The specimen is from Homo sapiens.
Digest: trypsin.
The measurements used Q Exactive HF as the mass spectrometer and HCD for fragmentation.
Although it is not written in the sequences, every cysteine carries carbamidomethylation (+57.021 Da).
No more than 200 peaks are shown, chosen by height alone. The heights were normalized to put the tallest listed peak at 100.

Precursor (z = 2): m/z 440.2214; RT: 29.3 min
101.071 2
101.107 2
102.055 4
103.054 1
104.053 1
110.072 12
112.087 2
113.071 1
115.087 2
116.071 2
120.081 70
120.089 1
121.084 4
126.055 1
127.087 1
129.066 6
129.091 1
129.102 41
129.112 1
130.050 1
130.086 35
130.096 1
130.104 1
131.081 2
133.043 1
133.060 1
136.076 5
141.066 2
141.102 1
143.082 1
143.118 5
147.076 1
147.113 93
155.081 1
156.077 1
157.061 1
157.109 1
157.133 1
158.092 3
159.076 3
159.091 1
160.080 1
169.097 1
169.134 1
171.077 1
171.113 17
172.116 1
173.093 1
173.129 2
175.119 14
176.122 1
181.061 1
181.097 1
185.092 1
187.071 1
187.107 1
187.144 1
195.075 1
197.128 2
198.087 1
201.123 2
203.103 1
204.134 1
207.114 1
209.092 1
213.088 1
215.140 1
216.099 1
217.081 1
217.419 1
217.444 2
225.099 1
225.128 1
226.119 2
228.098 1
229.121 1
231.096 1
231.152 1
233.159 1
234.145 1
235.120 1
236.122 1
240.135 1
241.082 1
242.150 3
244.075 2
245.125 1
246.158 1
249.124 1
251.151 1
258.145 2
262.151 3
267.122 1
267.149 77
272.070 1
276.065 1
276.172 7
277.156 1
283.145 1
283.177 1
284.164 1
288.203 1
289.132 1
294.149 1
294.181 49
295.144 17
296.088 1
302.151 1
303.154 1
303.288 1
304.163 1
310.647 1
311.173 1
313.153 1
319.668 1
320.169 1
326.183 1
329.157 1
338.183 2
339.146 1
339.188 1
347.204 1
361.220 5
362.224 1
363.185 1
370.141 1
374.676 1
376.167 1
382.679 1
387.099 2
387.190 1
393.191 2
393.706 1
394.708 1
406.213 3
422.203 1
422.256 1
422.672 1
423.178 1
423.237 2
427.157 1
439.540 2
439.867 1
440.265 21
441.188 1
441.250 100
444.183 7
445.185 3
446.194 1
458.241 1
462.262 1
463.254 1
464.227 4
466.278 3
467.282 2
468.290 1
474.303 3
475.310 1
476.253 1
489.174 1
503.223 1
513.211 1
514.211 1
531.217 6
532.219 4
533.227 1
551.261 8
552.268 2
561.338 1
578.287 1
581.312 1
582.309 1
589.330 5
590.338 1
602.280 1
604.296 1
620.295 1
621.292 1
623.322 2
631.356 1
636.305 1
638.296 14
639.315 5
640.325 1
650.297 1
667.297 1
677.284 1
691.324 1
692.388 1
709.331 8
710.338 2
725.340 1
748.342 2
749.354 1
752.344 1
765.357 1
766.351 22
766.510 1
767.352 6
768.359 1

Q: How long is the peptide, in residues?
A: Residue count: 9.

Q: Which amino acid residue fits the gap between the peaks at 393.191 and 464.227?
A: The gap amounts to 71.036; the matching residue is alanine (A) at residue mass 71.037.

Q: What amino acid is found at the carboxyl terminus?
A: Arginine (R).

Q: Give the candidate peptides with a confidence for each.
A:
1) LGASSASMR, 98%

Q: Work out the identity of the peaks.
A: 175.119 (y1), 393.191 (y3), 464.227 (y4), 551.261 (y5), 638.296 (y6), 709.331 (y7), 766.351 (y8), 171.113 (b2), 242.150 (b3), 157.109 (y1-18), 158.092 (y1-17), 289.132 (y2-17), 376.167 (y3-17), 310.647 (y6-18^2), 691.324 (y7-18), 748.342 (y8-18), 374.676 (y8-18^2), 311.173 (b4-18), 143.118 (a2), 104.053 (imm. M), 112.087 (imm. R-17), 129.112 (imm. R), 172.116 (b2 13C), 176.122 (y1 13C), 552.268 (y5 13C), 710.338 (y7 13C), 767.352 (y8 13C), 768.359 (y8 13C2)

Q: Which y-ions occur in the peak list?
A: y1, y3, y4, y5, y6, y7 and y8.